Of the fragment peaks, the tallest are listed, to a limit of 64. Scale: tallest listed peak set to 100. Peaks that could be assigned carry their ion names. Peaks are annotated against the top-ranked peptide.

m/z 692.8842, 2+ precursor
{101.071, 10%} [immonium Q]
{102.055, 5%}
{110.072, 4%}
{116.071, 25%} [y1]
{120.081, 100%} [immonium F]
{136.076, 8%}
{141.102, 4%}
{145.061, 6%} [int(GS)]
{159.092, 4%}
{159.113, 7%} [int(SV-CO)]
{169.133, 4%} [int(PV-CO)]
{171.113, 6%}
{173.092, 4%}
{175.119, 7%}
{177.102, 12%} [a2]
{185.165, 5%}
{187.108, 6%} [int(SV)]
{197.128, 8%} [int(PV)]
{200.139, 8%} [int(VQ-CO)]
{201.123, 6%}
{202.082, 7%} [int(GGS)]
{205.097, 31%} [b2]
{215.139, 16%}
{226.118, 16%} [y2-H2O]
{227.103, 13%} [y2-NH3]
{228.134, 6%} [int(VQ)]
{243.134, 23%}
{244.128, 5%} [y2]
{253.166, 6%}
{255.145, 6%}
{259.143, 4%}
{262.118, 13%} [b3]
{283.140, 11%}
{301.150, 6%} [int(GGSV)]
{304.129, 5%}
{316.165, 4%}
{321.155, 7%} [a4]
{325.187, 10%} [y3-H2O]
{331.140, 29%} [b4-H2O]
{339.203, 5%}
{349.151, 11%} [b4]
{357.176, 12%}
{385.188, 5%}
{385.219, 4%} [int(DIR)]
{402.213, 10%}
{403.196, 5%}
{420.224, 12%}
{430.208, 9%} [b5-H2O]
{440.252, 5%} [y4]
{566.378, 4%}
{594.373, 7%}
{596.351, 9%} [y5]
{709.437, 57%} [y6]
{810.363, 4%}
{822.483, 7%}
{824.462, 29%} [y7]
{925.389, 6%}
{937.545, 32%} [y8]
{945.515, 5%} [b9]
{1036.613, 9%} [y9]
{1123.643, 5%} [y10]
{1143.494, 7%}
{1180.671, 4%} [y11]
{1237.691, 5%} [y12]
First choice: FGGSVIDIRPVQP, probability 99%
Chemical formula: C63H101N17O18
Share of listed intensity explained: 71%
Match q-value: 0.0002
Observed mass: 1383.754 Da
Stretches of unproven order: P10-V11

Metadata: The specimen is from Synechococcus elongatus PCC 7942 = FACHB-805. Sample details: strain: PCC 7942; material: isolated thylakoid membranes; genotype: wild type; medium: BG11; treatment: growth light (40 µmol photons m-2 s-1); time: 14 days. Protein cleavage by trypsin. Instrument used: Q Exactive.